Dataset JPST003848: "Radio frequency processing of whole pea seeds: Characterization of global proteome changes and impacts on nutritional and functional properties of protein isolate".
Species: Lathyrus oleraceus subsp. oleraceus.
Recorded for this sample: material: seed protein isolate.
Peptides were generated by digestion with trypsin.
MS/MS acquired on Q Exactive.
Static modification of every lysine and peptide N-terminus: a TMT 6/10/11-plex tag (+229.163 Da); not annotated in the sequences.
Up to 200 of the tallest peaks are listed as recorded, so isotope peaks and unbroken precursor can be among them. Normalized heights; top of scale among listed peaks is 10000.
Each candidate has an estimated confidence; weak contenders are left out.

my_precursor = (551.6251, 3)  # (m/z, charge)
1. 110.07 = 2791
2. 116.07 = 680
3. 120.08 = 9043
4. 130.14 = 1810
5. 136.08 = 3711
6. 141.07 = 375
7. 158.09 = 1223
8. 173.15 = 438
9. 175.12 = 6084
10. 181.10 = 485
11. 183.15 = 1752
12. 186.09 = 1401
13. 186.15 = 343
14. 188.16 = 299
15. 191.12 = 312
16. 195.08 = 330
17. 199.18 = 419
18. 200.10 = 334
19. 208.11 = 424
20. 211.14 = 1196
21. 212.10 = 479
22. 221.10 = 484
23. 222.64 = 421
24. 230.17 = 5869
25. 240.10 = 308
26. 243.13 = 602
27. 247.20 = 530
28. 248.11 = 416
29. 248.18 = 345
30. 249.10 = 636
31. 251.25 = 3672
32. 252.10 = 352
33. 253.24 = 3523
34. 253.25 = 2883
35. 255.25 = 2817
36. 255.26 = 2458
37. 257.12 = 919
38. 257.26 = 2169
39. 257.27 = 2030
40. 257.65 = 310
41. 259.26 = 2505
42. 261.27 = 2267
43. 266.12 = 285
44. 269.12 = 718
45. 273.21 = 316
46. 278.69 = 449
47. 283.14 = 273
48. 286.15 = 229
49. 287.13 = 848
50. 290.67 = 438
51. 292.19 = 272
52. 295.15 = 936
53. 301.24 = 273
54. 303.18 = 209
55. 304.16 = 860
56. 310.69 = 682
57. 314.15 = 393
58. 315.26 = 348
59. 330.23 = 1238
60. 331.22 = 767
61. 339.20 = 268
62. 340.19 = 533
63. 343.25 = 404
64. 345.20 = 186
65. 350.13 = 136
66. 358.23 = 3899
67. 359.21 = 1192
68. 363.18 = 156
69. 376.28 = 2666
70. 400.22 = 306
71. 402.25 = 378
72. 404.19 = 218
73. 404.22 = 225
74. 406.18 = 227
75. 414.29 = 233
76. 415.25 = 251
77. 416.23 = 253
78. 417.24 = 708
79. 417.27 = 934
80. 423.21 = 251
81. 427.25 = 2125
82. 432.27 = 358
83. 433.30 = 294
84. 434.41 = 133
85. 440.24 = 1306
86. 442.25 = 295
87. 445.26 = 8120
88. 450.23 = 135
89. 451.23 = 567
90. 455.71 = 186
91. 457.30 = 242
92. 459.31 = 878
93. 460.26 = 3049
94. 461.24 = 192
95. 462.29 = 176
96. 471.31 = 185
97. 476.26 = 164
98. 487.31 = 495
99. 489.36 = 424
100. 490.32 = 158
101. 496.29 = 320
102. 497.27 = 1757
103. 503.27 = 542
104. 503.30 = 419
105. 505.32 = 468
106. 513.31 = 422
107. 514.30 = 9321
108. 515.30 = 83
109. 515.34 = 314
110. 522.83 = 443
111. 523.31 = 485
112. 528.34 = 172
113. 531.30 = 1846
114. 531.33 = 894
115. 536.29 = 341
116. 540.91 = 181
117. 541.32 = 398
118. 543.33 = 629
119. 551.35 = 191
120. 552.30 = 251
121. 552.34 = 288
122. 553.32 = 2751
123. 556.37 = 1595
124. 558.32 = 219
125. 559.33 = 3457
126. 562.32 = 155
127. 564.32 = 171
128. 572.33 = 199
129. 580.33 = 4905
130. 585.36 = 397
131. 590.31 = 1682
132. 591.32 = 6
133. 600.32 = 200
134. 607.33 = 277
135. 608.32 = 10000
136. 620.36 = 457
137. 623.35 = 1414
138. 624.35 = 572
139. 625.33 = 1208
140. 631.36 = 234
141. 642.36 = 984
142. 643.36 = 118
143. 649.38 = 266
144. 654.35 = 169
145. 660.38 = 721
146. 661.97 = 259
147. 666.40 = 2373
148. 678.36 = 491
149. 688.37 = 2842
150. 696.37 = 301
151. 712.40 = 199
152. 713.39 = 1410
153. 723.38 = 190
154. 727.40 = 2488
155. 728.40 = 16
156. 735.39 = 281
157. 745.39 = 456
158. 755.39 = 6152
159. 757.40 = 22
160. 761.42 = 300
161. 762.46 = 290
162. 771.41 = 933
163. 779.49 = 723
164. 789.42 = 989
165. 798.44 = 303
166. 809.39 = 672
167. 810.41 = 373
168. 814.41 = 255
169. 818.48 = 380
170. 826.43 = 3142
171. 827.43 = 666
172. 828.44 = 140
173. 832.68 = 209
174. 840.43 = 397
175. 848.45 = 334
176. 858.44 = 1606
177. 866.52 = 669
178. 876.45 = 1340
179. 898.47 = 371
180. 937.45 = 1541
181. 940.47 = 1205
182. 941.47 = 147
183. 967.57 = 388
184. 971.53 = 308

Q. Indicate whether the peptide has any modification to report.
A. Yes. To report: deamidation on Q11.

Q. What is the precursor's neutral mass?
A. It comes to 1651.853 Da, via (m/z − 1.00728) × 3.

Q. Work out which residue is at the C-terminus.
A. That is arginine (R).

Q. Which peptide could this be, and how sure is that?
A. QSYFANAQPLQ(+0.98)R [99%]

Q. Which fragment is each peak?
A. 175.12 y1, 304.16 y2, 514.30 y4, 257.65 y4(2+), 642.36 y5, 713.39 y6, 898.47 y8, 358.23 b1, 445.26 b2, 608.32 b3, 755.39 b4, 826.43 b5, 940.47 b6, 158.09 y1-NH3, 286.15 y2-H2O, 287.13 y2-NH3, 400.22 y3-NH3, 496.29 y4-H2O, 497.27 y4-NH3, 625.33 y5-NH3, 696.37 y6-NH3, 810.41 y7-NH3, 427.25 b2-H2O, 590.31 b3-H2O, 330.23 a1, 417.27 a2, 580.33 a3, 727.40 a4, 798.44 a5, 183.15 int(PL-CO), 186.09 int(AN), 200.10 int(AQ), 211.14 int(PL), 243.13 int(LQ(+0.98)), 257.12 int(ANA), 314.15 int(NAQ), 339.20 int(QPL), 340.19 int(PLQ(+0.98)), 404.19 int(FANA), 120.08 imm. F, 136.08 imm. Y, 230.17 whole tag, 130.14 reporter ion, 515.30 y4 isotope, 591.32 b3-H2O isotope, 643.36 y5 isotope, 728.40 a4 isotope, 827.43 b5 isotope, 828.44 b5 2nd isotope, 941.47 b6 isotope

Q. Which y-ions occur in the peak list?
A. y1, y2, y4, y5, y6 and y8.

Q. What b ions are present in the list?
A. b1, b2, b3, b4, b5 and b6.

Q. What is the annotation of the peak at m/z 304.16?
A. m/z 304.16 is labelled y2, which refers to the last 2 residues (QR), charge 1+.